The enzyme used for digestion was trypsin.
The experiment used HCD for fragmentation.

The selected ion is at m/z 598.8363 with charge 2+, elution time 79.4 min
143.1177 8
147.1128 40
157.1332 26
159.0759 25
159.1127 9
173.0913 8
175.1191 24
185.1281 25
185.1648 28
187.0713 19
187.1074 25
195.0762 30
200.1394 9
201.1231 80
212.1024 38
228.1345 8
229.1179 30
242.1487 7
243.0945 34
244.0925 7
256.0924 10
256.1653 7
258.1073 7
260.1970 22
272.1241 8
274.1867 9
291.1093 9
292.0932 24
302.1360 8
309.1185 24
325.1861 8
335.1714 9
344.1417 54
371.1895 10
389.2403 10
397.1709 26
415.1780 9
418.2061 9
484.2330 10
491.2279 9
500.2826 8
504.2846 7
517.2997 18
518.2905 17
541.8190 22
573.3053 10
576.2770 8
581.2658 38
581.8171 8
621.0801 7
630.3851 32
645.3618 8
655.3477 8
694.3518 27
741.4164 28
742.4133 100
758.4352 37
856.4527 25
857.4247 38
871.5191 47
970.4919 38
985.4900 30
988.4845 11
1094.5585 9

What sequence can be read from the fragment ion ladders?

The precursor at m/z 598.8363, charge 2+, has a neutral mass of 1195.658 Da.

The y ions, taken from the C-terminus, build up from water plus a proton (19.018):
y1 147.1128: +128.0950 = K
y2 260.1970: +113.0842 = L/I
y3 389.2403: +129.0433 = E
y4 517.2997: +128.0594 = Q
y5 630.3851: +113.0854 = L/I
y6 758.4352: +128.0501 = Q
y7 871.5191: +113.0839 = L/I
Going from the last y ion to the whole peptide (MH+): 325.15 = a gap, left open

Putting the steps together: [gap 325.15]LQLQELK. This is not a full sequence. L is written for L/I.

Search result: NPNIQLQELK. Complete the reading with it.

NPN accounts for the 325.15 gap (calc. 325.139).
The whole peptide comes to 1195.656 Da, against 1195.658 measured.

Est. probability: 99%
Identified fragments:
147.1128 y1+
195.0762 b2-NH3+
212.1024 b2+
260.1970 y2+
309.1185 b3-NH3+
325.1861 PNI internal
371.1895 LQE internal
389.2403 y3+
517.2997 y4+
541.8190 y9++
630.3851 y5+
741.4164 y6-NH3+
758.4352 y6+
871.5191 y7+